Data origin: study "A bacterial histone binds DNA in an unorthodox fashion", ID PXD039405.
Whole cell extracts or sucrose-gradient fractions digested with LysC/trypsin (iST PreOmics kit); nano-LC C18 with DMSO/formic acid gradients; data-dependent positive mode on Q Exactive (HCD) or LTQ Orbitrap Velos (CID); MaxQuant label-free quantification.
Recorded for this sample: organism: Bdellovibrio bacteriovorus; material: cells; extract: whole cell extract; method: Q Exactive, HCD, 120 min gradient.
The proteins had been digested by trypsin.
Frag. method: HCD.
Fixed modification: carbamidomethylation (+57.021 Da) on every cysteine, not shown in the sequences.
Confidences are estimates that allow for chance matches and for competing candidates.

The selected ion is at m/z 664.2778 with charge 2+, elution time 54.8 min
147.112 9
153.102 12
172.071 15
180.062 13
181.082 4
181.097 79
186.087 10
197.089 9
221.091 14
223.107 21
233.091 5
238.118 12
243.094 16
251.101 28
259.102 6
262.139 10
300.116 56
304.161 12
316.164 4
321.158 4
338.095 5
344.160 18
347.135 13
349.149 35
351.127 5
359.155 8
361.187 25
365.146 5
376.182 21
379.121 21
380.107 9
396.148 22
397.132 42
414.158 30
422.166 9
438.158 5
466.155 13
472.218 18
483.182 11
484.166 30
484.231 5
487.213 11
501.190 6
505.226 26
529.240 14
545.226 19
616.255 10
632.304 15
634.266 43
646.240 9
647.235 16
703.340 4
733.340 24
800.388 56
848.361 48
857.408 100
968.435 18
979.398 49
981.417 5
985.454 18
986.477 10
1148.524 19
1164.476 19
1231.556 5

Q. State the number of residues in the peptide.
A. It contains 11 residues.

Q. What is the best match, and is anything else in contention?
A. YGQMDVEENDK
Match confidence: secure

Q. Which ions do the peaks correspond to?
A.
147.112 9 y1+
153.102 12 ?
172.071 15 ?
180.062 13 ?
181.082 4 ?
181.097 79 ?
186.087 10 ?
197.089 9 ?
221.091 14 b2+
223.107 21 ?
233.091 5 ?
238.118 12 ?
243.094 16 ?
251.101 28 ?
259.102 6 ?
262.139 10 y2+
300.116 56 ?
304.161 12 ?
316.164 4 ?
321.158 4 a3+
338.095 5 ?
344.160 18 ?
347.135 13 ?
349.149 35 b3+
351.127 5 ?
359.155 8 y3-NH3+
361.187 25 ?
365.146 5 ?
376.182 21 y3+
379.121 21 ?
380.107 9 ?
396.148 22 ?
397.132 42 ?
414.158 30 ?
422.166 9 ?
438.158 5 ?
466.155 13 ?
472.218 18 ?
483.182 11 ?
484.166 30 ?
484.231 5 ?
487.213 11 y4-H2O+
501.190 6 ?
505.226 26 y4+
529.240 14 ?
545.226 19 y9-H2O++
616.255 10 y5-H2O+
632.304 15 ?
634.266 43 y5+
646.240 9 ?
647.235 16 ?
703.340 4 ?
733.340 24 y6+
800.388 56 ?
848.361 48 y7+
857.408 100 ?
968.435 18 ?
979.398 49 y8+
981.417 5 ?
985.454 18 ?
986.477 10 ?
1148.524 19 ?
1164.476 19 y10+
1231.556 5 ?